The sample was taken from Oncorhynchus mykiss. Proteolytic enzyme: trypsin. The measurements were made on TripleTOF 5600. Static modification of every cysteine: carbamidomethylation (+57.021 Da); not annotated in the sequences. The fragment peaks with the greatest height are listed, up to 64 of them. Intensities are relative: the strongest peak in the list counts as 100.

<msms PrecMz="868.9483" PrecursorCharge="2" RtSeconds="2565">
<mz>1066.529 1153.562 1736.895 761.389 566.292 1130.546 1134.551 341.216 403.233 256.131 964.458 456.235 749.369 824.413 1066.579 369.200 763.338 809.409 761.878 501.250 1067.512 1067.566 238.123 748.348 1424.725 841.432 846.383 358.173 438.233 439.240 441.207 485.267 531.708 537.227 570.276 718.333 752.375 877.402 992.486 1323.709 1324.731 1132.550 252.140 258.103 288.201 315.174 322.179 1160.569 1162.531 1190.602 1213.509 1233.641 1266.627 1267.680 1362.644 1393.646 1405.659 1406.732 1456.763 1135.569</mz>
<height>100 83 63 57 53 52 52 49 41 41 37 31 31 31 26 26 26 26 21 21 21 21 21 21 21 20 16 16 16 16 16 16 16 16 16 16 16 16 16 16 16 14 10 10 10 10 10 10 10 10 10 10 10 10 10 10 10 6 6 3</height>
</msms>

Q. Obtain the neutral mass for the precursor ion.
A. First m/z − 1.00728, then × 2: 1735.882 Da.

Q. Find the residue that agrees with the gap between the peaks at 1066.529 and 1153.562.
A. A difference of 87.033 is observed; it matches serine (S), residue mass 87.032.

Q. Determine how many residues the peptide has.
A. 16 residues.

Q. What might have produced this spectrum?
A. SKPTGLSPQQFYAQGK (confidence 99%)

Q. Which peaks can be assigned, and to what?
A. 256.131 (int. PTG), 403.233 (y_4), 441.207 (int. SPQQ), 566.292 (y_5), 752.375 (y_14-H2O(2+)), 761.389 (y_14(2+)), 841.432 (y_7), 1066.529 (y_9), 1135.569 (y_10-H2O), 1153.562 (y_10), 1266.627 (y_11), 1406.732 (y_13-H2O), 1424.725 (y_13), 1736.895 (precursor)